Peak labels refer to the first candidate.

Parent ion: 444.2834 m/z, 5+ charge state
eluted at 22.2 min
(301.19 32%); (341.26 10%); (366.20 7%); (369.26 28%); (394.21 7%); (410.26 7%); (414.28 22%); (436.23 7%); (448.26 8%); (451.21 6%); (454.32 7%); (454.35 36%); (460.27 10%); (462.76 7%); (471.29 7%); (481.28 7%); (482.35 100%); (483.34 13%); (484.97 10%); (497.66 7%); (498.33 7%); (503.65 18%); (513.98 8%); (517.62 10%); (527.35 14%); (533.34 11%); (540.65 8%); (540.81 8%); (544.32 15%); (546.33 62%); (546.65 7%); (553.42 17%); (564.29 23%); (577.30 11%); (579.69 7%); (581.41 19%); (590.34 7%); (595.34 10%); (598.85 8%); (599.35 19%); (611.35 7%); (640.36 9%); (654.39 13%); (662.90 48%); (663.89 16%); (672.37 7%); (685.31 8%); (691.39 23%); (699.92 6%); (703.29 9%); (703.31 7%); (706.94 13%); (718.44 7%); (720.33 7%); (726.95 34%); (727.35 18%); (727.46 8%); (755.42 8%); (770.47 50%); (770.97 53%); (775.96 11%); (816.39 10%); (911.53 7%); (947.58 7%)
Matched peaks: y4 at 544.32, y5 +F at 691.39, y9++ at 598.85, y10++ +K at 662.90, y11++ +K at 726.95, y11+++ at 484.97, y12++ +S at 770.47, y12+++ at 513.98, y13+++ +P at 546.33, b3 +RIV at 369.26, b4 +L at 482.35, b5 +V at 581.41, y7-NH3++ at 462.76, y8-NH3++ at 540.81, y9-NH3++ at 590.34, y10-NH3++ at 654.39, y11-NH3++ at 718.44, a3 at 341.26, a4 at 454.35, a5 at 553.42, y12++ iso1 at 770.97
Rank 1: RIVLVPSKKVRLHFLQRQ, 99%
PTMs: none; Monoisotopic mass: 2216.3746 Da; Protein match: Sterol 26-hydroxylase, mitochondrial (Cyp27a1, Q9DBG1); Position in protein: 516-533

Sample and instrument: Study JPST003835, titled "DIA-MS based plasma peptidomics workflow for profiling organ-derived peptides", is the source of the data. Biological source: Mus musculus. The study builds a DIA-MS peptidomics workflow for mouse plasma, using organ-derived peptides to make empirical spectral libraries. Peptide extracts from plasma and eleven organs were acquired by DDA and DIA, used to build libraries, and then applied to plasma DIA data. Sample conditions: material: liver; extract: endogenous peptide extract. Digestion: none; peptides measured without protease treatment. MS used: timsTOF HT.